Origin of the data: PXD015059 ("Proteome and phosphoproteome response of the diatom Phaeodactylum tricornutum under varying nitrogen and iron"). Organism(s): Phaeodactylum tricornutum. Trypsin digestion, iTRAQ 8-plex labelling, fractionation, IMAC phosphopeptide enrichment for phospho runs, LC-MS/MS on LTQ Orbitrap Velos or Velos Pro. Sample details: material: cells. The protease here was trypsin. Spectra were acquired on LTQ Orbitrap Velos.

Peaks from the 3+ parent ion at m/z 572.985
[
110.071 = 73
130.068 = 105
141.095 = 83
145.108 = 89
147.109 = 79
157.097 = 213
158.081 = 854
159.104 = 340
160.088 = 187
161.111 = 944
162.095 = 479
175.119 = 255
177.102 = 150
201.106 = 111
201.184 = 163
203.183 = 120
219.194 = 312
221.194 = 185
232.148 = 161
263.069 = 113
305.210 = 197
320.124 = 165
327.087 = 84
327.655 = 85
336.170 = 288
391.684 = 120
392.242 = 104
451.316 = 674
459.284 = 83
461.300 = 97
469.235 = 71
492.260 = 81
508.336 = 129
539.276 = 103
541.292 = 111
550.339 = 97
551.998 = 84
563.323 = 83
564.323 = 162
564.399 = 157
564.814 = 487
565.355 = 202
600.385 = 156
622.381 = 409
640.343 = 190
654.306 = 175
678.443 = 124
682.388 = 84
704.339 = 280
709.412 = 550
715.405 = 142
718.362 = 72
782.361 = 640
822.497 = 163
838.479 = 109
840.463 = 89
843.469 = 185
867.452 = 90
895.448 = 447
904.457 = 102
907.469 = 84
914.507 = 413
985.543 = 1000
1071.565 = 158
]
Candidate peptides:
1) [iTRAQ8plex]-SM[Oxidation]DQILSGGGK[iTRAQ8plex]: confident
Modifications: an iTRAQ 8-plex tag on the N-terminus, oxidation on M2 and an iTRAQ 8-plex tag on K11 | Matched intensity: 28% | Backbone bonds with an ion: 10 of 10 | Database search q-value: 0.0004 | Source protein: Uncharacterized protein (PHATRDRAFT_50517, B7GEC6) | Residues: 421-431 | Protein's organism: Phaeodactylum tricornutum | Residues the ladder does not order: none
Peaks accounted for: whole tag = 305.210 | b1 = 392.242 | y1 = 451.316 | y7-H2O++ = 459.284 | y2 = 508.336 | b2 = 539.276 | y3 = 565.355 | y4 = 622.381 | b3 = 654.306 | y5 = 709.412 | b4-CH4SO = 718.362 | b4 = 782.361 | y6 = 822.497 | a5 = 867.452 | b5 = 895.448